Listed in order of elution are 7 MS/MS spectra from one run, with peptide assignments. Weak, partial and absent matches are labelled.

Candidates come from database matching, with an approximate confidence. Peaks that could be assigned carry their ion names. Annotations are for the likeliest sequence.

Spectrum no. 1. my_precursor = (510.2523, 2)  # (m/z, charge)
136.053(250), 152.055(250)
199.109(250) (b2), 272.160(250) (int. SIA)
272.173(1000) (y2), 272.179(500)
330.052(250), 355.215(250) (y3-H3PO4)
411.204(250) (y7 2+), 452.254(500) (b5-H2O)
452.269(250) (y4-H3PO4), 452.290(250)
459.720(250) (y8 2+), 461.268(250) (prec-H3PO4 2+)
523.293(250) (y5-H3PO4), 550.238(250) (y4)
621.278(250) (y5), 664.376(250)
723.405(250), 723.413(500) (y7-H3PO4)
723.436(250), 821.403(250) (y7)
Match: TPSIAPT[+79.9663]PR
Confidence: 99%
Close rivals: none found
Precursor error: +5.1 ppm
Species: Chlamydomonas reinhardtii
Order not shown by the fragments: S3-I4, P6-T7, P8-R9

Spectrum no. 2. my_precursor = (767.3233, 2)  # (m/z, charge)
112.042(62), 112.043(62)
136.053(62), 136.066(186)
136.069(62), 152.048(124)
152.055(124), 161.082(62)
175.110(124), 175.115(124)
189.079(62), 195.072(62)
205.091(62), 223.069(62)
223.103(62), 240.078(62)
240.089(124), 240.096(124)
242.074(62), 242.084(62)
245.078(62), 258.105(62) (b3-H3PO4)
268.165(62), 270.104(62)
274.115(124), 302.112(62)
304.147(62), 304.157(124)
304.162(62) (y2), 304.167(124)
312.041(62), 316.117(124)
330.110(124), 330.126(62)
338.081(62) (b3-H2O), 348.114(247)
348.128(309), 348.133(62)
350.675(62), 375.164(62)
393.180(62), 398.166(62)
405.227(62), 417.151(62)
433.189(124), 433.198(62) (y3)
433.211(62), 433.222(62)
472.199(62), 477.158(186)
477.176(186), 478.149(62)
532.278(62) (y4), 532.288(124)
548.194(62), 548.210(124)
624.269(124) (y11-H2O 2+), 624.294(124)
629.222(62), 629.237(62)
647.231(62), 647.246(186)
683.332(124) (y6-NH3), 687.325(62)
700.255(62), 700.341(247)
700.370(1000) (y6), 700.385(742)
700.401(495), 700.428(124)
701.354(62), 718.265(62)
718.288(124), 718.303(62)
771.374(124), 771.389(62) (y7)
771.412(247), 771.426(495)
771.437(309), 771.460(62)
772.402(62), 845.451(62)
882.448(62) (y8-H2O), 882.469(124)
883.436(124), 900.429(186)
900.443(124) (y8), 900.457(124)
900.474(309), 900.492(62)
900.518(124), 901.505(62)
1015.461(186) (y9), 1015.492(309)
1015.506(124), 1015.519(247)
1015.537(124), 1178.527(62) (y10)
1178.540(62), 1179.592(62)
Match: T[+79.9663]SSYDEAPAVEER
Confidence: 40%
Close rivals: TS[+79.9663]SYDEAPAVEER (35%); TSS[+79.9663]YDEAPAVEER (25%)
Species: Chlamydomonas reinhardtii

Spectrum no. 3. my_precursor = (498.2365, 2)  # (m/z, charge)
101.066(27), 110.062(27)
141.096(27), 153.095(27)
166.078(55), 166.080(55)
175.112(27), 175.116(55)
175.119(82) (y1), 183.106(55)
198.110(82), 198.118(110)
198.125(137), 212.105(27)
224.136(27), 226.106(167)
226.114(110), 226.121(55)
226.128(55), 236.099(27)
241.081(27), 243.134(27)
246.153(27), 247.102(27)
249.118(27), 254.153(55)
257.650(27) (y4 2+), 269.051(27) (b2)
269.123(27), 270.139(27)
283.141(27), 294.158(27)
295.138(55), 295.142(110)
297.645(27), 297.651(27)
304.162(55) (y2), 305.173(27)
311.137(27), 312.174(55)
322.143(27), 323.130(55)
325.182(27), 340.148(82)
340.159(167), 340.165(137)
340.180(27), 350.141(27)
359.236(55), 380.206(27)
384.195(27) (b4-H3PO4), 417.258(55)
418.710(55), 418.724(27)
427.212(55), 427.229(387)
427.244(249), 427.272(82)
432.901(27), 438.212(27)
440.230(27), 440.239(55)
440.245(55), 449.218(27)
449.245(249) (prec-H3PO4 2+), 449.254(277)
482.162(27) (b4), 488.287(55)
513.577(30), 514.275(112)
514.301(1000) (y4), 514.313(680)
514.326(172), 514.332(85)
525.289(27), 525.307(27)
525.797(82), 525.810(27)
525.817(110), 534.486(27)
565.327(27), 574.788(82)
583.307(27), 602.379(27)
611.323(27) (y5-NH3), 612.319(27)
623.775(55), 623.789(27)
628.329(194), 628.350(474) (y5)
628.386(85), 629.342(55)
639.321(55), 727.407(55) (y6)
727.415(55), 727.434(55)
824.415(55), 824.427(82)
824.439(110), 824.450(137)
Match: T[+79.9663]SVNPLER
Confidence: 55%
Close rivals: TS[+79.9663]VNPLER (40%)
Species: Chlamydomonas reinhardtii

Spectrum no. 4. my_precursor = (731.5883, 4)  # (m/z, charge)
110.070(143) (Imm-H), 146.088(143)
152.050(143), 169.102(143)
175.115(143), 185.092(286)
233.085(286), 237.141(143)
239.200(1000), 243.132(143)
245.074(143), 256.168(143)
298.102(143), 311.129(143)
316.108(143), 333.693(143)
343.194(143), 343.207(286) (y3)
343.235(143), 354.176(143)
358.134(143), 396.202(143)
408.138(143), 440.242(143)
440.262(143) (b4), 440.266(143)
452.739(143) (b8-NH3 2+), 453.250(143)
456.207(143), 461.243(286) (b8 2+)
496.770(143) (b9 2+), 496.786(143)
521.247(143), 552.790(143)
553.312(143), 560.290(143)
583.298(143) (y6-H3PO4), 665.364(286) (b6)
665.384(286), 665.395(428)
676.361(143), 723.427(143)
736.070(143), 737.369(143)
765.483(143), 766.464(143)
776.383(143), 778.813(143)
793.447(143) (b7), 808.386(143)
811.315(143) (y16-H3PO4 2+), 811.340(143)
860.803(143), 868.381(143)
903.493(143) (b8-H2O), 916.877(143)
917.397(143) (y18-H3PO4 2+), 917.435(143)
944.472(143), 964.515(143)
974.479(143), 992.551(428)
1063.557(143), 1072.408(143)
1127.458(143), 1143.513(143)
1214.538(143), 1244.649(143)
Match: VRPSPQQQAVLYDEAAAGGS[+79.9663]HGNS[+79.9663]PAR
Confidence: 70%
Close rivals: VRPSPQQQAVLY[+79.9663]DEAAAGGSHGNS[+79.9663]PAR (20%)
Species: Chlamydomonas reinhardtii

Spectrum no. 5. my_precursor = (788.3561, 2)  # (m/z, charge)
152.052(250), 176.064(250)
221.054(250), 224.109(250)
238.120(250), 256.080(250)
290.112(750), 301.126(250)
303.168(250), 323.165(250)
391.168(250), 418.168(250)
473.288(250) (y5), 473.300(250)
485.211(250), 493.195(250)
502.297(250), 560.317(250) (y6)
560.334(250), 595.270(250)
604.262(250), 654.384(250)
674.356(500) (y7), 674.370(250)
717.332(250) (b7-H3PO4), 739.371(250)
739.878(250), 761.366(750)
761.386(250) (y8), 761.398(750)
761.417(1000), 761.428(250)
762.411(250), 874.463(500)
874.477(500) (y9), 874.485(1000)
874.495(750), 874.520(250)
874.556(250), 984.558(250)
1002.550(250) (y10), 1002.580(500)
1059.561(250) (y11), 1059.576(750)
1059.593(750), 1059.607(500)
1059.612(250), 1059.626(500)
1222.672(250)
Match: DAS[+79.9663]YGQLSNSGLGAR
Confidence: 80%
Close rivals: DASY[+79.9663]GQLSNSGLGAR (10%)
Species: Chlamydomonas reinhardtii

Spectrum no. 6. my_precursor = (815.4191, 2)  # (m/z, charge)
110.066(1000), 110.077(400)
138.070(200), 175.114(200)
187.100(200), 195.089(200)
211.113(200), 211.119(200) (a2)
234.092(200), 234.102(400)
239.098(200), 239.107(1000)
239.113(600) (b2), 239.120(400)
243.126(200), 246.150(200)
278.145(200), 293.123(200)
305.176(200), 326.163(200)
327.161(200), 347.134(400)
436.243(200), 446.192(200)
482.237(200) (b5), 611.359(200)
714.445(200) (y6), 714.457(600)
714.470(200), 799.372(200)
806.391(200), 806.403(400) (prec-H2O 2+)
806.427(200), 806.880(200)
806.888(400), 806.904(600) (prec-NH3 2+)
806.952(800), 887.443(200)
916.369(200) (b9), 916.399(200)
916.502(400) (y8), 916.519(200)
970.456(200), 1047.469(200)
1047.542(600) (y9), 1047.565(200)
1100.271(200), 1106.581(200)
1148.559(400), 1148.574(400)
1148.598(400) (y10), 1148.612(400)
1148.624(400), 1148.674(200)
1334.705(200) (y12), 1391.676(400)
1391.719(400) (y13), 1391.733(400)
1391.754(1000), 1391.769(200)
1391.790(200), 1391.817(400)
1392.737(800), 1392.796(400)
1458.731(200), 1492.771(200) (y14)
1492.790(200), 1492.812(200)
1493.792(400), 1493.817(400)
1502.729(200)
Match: HTGSVTMSDIIEIAR
Confidence: 99%
Close rivals: none found
Precursor error: +2.7 ppm
Order not shown by the fragments: S4-V5, S8-D9, I10-R15

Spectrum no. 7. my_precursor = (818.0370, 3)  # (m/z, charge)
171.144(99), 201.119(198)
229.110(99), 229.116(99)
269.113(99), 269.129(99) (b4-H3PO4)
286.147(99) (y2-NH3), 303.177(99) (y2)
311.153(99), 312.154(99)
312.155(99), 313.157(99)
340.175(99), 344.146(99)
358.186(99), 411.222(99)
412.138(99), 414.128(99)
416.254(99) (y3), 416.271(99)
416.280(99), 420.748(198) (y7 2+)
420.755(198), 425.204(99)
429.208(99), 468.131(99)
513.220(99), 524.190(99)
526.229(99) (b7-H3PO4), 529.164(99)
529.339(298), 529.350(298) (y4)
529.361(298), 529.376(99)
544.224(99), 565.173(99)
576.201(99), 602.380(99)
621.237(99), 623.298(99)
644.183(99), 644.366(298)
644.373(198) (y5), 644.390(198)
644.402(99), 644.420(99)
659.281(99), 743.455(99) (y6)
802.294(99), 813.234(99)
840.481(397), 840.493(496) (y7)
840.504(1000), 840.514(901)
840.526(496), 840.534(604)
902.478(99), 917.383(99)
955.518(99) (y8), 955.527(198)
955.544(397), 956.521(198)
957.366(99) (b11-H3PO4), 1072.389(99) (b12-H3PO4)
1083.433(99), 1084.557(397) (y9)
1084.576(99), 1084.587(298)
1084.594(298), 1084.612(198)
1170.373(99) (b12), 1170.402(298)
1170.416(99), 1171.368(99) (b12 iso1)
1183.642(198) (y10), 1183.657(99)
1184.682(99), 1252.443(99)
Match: AS[+79.9663]AGAADDSDNDVVEDPVDLLQR
Confidence: 50%
Close rivals: ASAGAADDS[+79.9663]DNDVVEDPVDLLQR (45%)
Species: Chlamydomonas reinhardtii

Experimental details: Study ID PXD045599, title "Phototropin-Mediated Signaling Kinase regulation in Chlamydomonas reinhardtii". organism=Chlamydomonas reinhardtii. Phosphoproteomics of Chlamydomonas reinhardtii wild type and phototropin mutant cells to find kinases in the phototropin signaling pathway. Cells were dark acclimated and then exposed to blue light. Cell lysis, methanol-chloroform precipitation, trypsin digestion, C18 cleanup, Fe-IMAC phosphopeptide enrichment, nanoUPLC C18 separation, TripleTOF 5600, label-free. For digestion, trypsin was used. Run on TripleTOF 5600.